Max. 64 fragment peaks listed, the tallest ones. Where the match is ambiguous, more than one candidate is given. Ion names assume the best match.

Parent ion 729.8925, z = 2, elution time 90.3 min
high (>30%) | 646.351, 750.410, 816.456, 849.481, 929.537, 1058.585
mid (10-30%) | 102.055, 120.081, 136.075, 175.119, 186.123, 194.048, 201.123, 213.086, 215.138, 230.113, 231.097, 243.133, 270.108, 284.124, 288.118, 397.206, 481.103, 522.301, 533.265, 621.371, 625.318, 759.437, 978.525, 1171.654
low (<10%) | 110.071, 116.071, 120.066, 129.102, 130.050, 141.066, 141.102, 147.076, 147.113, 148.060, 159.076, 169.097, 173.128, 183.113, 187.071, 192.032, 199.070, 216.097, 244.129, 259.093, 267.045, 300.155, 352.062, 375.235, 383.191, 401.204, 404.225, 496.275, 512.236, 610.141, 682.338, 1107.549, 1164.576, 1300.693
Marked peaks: [(816.456, "y7"), (929.537, "y8"), (1058.585, "y9"), (646.351, "y5"), (270.108, "b3-H2O"), (230.113, "QT internal"), (102.055, "immonium E"), (759.437, "y6"), (288.118, "b3"), (243.133, "EL internal"), (533.265, "y4"), (231.097, "TE internal"), (1171.654, "y10"), (213.086, "TE-H2O internal"), (625.318, "b6-H2O"), (175.119, "y1"), (215.138, "EL-CO internal"), (159.076, "b2"), (383.191, "b4-H2O"), (141.066, "b2-H2O"), (404.225, "y3"), (401.204, "b4"), (682.338, "b7-H2O"), (1300.693, "y11"), (512.236, "b5-H2O"), (300.155, "ELG internal")]
First choice: GTELELGILEQTR
Estimated confidence: 0.99
PTMs: none
Chemical formula: C62H107N17O23
Precursor error: -1.5 ppm
Explained intensity: 55%
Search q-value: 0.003
Protein's organism: Blautia producta
Neutral mass: 1457.770 Da

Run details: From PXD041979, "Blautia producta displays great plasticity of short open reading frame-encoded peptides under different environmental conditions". The specimen is from Blautia producta ATCC 27340 = DSM 2950. Sample conditions: strain: DSM 2950; genome: CP039126; material: cells; time: exponential phase; medium: YCFA; extract: low-molecular-weight fraction, basic depletion (ACN/TEAB). Digestion: trypsin. Tandem mass spectra were obtained by HCD.